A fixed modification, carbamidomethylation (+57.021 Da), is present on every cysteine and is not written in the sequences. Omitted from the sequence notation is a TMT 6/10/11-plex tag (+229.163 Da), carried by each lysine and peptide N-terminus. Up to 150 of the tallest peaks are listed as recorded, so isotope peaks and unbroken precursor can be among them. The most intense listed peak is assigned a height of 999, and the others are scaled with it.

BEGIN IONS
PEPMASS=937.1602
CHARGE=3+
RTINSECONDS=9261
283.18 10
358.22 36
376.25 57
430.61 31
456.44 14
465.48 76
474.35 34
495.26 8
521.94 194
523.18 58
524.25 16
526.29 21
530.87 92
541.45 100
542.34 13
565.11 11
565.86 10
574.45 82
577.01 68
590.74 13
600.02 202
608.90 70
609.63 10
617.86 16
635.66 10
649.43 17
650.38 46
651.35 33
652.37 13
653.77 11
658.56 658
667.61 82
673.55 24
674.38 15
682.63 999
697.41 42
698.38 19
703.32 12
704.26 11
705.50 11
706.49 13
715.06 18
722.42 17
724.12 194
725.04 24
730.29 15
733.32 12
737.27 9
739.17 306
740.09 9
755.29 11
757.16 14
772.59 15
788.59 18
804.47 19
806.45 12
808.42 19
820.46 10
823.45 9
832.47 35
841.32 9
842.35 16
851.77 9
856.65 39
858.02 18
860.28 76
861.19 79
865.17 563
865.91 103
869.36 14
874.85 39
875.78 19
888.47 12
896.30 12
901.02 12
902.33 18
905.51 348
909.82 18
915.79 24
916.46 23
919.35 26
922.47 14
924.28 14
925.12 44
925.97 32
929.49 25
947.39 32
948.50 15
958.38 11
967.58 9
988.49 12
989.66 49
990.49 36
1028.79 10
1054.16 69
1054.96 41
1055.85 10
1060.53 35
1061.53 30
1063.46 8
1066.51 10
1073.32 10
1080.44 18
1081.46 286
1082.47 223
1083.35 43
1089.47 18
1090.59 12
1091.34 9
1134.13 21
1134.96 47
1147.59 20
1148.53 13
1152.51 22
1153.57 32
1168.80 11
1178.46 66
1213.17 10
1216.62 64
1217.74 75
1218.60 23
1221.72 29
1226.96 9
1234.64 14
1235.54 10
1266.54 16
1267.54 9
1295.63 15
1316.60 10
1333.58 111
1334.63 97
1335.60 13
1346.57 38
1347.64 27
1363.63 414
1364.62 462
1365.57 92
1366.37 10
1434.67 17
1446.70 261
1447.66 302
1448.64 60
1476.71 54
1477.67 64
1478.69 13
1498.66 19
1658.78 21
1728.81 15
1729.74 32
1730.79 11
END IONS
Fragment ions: 376.25 y1 +K | 1081.46 y7 | 541.45 y7^2+ | 1152.51 y8 +A | 1363.63 y10 +PN | 682.63 y10^2+ | 1476.71 y11 +L | 739.17 y11^2+ | 526.29 b3 +QPA | 697.41 b5 +GN | 860.28 b6 +Y | 947.39 b7 +S | 1060.53 b8 +L | 530.87 b8^2+ | 574.45 b9^2+ +S | 1333.58 b11 +SV | 667.61 b11^2+ | 1446.70 b12 +L | 724.12 b12^2+ | 865.17 b15^2+ +PNA | 1346.57 y10-NH3 | 1216.62 b10-H2O | 658.56 b11-H2O^2+ | 1134.96 b20-H2O^2+ | 698.38 b5 isotope | 948.50 b7 isotope | 1061.53 b8 isotope | 1082.47 y7 isotope | 1334.63 b11 isotope | 1347.64 y10-NH3 isotope
Suggested sequence: QPAGNYSLSSVLPNAPDM(+15.99)AQFK
Certainty: secure
Elemental formula: C119[13C]8H199N29[15N]2O38S
Error: +2.3 ppm
Cleavages seen: 11 of 21
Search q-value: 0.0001
Species: Homo sapiens
Precursor neutral mass: 2808.459 Da

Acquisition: Sample: Homo sapiens. Recorded for this sample: run type: fraction series; strain: Jurkat; material: cells; health: T-cell acute lymphoblastic leukemia cell line; time: 4 hours; tmt channels: vehicle (DMSO) x3, ALV1 1 µM, ALV2 1 µM; fraction: 6. Proteins were subjected to digestion with trypsin. Instrument: Orbitrap Fusion Lumos; fragmentation: CID. Fragment m/z values are accurate only to about 0.5.